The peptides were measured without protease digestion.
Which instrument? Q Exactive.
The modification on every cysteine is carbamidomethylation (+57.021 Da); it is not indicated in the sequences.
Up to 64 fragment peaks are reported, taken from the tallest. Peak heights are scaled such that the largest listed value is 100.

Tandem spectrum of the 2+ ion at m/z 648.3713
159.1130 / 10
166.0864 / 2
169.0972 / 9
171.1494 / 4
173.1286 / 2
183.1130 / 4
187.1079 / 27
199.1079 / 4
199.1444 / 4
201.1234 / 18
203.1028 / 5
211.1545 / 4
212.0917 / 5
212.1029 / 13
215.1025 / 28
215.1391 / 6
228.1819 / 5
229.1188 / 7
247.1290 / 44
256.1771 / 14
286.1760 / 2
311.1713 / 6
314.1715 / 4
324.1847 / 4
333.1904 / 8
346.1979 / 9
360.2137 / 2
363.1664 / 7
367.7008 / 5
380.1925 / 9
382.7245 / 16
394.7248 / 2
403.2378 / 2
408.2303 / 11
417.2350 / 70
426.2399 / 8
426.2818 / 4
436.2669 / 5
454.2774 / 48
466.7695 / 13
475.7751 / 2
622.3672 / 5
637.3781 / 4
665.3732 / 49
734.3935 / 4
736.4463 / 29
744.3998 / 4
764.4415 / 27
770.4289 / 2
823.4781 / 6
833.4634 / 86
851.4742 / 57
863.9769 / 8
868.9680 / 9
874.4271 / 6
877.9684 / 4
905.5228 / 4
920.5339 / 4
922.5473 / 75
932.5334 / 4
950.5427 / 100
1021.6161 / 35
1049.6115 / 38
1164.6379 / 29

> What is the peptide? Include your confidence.
RVPTPNVSVVDL 0.99

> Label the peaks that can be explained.
b(9): 950.5427
b(8)-H2O: 833.4634
a(9): 922.5473
b(8)-H2O²⁺: 417.2350
b(8): 851.4742
b(6): 665.3732
b(4): 454.2774
y(2): 247.1290
b(10): 1049.6115
a(10): 1021.6161
b(11): 1164.6379
a(7): 736.4463
VD internal: 215.1025
b(7): 764.4415
VS internal: 187.1079
b(7)²⁺: 382.7245
b(2): 256.1771
b(9)-H2O²⁺: 466.7695
PN internal: 212.1029
VS-CO internal: 159.1130
y(3): 346.1979
VS-H2O internal: 169.0972
b(8)²⁺: 426.2399
b(6)²⁺: 333.1904
y(2)-H2O: 229.1188
a(8): 823.4781
PNV internal: 311.1713
a(2): 228.1819
b(4)-H2O: 436.2669
a(6): 637.3781
a(4): 426.2818
VV-CO internal: 171.1494
PT internal: 199.1079
b(6)-H2O²⁺: 324.1847
VVD internal: 314.1715
VV internal: 199.1444
b(9)-H2O: 932.5334
b(9)²⁺: 475.7751
VSV internal: 286.1760